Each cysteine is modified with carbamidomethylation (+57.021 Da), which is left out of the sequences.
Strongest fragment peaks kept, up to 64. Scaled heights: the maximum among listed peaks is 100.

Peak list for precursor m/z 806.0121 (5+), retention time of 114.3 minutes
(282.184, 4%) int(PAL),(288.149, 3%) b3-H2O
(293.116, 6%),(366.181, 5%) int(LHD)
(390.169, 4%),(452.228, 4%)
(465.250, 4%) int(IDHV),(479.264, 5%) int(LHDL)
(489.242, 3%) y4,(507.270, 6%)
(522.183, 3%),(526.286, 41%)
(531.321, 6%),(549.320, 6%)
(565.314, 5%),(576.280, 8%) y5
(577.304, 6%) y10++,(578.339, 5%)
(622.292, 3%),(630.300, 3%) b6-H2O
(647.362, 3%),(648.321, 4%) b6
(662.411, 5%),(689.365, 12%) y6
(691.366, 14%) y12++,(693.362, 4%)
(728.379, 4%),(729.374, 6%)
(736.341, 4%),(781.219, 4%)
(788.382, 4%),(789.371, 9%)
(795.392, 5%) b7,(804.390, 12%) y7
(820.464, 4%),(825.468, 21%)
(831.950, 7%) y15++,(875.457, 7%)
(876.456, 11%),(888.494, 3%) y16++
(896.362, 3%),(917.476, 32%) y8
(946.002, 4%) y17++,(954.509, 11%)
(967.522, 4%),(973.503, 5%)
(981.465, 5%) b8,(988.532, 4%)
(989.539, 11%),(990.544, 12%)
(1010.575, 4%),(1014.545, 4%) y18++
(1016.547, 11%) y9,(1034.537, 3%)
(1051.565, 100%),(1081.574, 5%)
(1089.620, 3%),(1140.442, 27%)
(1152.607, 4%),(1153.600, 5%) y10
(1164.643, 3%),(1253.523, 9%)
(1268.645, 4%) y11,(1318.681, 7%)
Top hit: HPALNDFWKFSNDEIALHDLPAIIDHVLDISGQER
Reliability: good
Explained intensity: 30%
Backbone bonds with an ion: 16 of 34
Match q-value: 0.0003
Protein's organism: Bombyx mori

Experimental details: Material from Bombyx mori was analysed. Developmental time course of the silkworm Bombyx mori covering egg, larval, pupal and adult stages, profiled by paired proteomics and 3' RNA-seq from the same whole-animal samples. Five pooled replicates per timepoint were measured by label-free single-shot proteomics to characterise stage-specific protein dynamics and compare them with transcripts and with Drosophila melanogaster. Enzyme: trypsin. Note that the data were acquired on Orbitrap Exploris 480 with HCD fragmentation.